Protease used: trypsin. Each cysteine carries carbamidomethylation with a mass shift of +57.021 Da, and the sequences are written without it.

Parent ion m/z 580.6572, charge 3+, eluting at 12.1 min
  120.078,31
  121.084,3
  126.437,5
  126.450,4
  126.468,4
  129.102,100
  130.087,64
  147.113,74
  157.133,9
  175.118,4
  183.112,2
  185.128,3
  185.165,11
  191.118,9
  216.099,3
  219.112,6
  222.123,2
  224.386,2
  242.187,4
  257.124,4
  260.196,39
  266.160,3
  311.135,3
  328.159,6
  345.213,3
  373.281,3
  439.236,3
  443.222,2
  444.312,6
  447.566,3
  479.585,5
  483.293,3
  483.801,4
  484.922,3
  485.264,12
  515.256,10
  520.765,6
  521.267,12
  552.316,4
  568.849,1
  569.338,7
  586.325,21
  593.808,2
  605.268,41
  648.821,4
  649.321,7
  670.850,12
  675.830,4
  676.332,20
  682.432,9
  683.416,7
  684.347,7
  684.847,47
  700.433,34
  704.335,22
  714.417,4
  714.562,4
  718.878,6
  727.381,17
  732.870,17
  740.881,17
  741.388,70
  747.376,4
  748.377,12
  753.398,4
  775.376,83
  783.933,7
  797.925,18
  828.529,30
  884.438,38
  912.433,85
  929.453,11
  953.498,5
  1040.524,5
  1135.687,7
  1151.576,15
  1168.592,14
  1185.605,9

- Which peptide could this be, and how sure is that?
  FADRDVAHKQQAIIK (very strong, 99%)

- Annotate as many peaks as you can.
  y1 147.113; y2 260.196; y3 373.281; y4 444.312; y6 700.433; y7 828.529; y8++ 483.293; y10 1135.687; b2 219.112; b5 605.268; b6 704.335; b7 775.376; b8 912.433; b9 1040.524; b9++ 520.765; b10 1168.592; b11++ 648.821; b12++ 684.347; b13++ 740.881; y1-H2O 129.102; y1-NH3 130.087; y2-H2O 242.187; y6-NH3 683.416; b10-NH3 1151.576; b12-NH3++ 675.830; a2 191.118; a7 747.376; a8 884.438; AI-CO internal 157.133; AI internal 185.128; QQ internal 257.124; HK internal 266.160; QQA internal 328.159; imm(F) 120.078; imm(F) M+1 121.084

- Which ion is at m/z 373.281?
  Ion: y3. m/z: 373.281. Corresponds to the last 3 residues (IIK), charge 1+.

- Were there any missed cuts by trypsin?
  Yes: after R4 and K9 (2 in all).

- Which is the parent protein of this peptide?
  T-complex protein 1 subunit eta (SMACR_06061, A0A8S8ZLD2), residues 425 to 439.

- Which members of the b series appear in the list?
  b2, b5, b6, b7, b8, b9, b10, b11, b12 and b13.